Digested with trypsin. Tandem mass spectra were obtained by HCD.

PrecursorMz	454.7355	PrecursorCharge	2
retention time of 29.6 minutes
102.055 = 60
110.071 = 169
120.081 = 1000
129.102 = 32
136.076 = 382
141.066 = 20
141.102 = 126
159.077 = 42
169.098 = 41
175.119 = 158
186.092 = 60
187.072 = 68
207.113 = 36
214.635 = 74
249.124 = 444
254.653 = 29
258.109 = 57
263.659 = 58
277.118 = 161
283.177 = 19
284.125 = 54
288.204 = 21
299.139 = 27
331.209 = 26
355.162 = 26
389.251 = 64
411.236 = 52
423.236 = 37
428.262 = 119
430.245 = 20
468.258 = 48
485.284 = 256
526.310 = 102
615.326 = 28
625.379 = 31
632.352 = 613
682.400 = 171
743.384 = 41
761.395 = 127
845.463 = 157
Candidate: FEFGPGVR
P(correct): 99%
Other contenders: none
Error: +1.4 ppm
Matched intensity: 63%
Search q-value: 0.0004
Residues whose order the peaks leave open: G6-V7
Identified fragments:
102.055 = 60 <E immonium>
110.071 = 169 <unassigned>
120.081 = 1000 <F immonium>
129.102 = 32 <unassigned>
136.076 = 382 <unassigned>
141.066 = 20 <unassigned>
141.102 = 126 <unassigned>
159.077 = 42 <unassigned>
169.098 = 41 <unassigned>
175.119 = 158 <y1>
186.092 = 60 <unassigned>
187.072 = 68 <unassigned>
207.113 = 36 <unassigned>
214.635 = 74 <y4++>
249.124 = 444 <a2>
254.653 = 29 <unassigned>
258.109 = 57 <unassigned>
263.659 = 58 <unassigned>
277.118 = 161 <b2>
283.177 = 19 <unassigned>
284.125 = 54 <unassigned>
288.204 = 21 <unassigned>
299.139 = 27 <unassigned>
331.209 = 26 <y3>
355.162 = 26 <unassigned>
389.251 = 64 <unassigned>
411.236 = 52 <y4-NH3>
423.236 = 37 <unassigned>
428.262 = 119 <y4>
430.245 = 20 <unassigned>
468.258 = 48 <y5-NH3>
485.284 = 256 <y5>
526.310 = 102 <unassigned>
615.326 = 28 <y6-NH3>
625.379 = 31 <unassigned>
632.352 = 613 <y6>
682.400 = 171 <unassigned>
743.384 = 41 <y7-H2O>
761.395 = 127 <y7>
845.463 = 157 <unassigned>